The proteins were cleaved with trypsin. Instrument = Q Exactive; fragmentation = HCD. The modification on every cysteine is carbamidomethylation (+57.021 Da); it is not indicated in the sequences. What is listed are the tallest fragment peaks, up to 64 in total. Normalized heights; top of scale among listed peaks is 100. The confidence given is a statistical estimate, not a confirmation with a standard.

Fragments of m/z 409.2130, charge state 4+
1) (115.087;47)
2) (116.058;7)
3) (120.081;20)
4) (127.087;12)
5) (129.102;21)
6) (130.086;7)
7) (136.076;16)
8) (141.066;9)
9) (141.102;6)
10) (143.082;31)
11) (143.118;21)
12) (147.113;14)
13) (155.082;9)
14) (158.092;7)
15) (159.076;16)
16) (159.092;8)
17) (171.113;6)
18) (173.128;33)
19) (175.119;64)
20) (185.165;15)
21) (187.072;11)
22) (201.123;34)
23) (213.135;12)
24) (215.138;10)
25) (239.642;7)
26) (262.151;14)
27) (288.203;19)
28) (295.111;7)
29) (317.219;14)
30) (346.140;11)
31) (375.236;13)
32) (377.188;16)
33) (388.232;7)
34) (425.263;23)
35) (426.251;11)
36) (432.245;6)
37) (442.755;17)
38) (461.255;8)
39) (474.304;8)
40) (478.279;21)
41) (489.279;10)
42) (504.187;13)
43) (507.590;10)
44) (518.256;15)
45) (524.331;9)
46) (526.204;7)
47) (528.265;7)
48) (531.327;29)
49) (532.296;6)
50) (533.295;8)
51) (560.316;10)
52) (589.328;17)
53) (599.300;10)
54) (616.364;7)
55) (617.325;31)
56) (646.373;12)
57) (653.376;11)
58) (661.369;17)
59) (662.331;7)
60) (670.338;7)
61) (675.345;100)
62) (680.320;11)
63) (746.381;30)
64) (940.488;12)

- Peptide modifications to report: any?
  No, none.

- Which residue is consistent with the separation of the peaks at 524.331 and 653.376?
  With a residue mass of 129.043, glutamate (E) matches the gap of 129.045.

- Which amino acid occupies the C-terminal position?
  R, arginine.

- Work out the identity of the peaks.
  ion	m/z
y1+	175.119
y2+	288.203
y3+	425.263
y3++	213.135
y4+	524.331
y5+	653.376
y8+	940.488
y14+++	507.590
b2+	171.113
y1-NH3+	158.092
a2+	143.118

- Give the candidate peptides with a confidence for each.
  IGEGSHLSAEEVHLR
Reliability: near certain, 99%
Competing matches: n/a

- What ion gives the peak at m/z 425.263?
  m/z 425.263 = y3+; the last 3 residues (HLR), charge 1+.

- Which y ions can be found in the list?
  y1, y2, y3, y4, y5, y8 and y14.